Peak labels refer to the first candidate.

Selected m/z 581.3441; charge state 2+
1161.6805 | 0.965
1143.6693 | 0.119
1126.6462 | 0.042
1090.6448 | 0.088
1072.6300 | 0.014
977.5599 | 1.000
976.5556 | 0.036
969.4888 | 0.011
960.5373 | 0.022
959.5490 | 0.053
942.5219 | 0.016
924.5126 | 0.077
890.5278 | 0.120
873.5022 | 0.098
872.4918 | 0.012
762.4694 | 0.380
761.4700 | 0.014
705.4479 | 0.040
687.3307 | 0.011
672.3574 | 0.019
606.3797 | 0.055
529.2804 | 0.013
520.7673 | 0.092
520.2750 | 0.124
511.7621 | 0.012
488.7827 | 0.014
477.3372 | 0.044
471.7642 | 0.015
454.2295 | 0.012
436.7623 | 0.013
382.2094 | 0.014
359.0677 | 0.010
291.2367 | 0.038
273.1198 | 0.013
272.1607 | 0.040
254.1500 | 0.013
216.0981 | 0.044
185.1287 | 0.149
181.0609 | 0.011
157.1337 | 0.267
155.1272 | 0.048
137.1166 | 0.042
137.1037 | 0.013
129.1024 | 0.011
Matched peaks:
155.1272 y1
291.2367 y2
477.3372 y4
606.3797 y5
705.4479 y6
762.4694 y7
890.5278 y8
977.5599 y9
1090.6448 y10
185.1287 b2
272.1607 b3
137.1166 y1-H2O
873.5022 y8-NH3
436.7623 y8-H2O++
959.5490 y9-H2O
960.5373 y9-NH3
1072.6300 y10-H2O
254.1500 b3-H2O
382.2094 b4-H2O
157.1337 a2
1161.6805 prec
216.0981 SQ internal
273.1198 SQG internal
First choice: ALSQGVESVK[+8.0142]K[+8.0142], 0.99
Chemical formula: C37[13C]12H88N10[15N]4O17
Mass error: +0.1 ppm
Cleavages seen: 9 of 10
Order not fixed by the main ion series: S8-V9

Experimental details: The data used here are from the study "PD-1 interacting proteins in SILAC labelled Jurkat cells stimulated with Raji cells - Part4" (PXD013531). Species: Homo sapiens. Sample details: strain: Jurkat T cells with heavy-labelled Raji B cells; material: PD-1-OST affinity-purified complexes from cell lysate; extract: Strep-Tactin affinity purification. Digestion: trypsin. The instrument was Orbitrap Fusion Lumos. Fragment m/z values are singly charged equivalents where a charge could be assigned, and as recorded otherwise.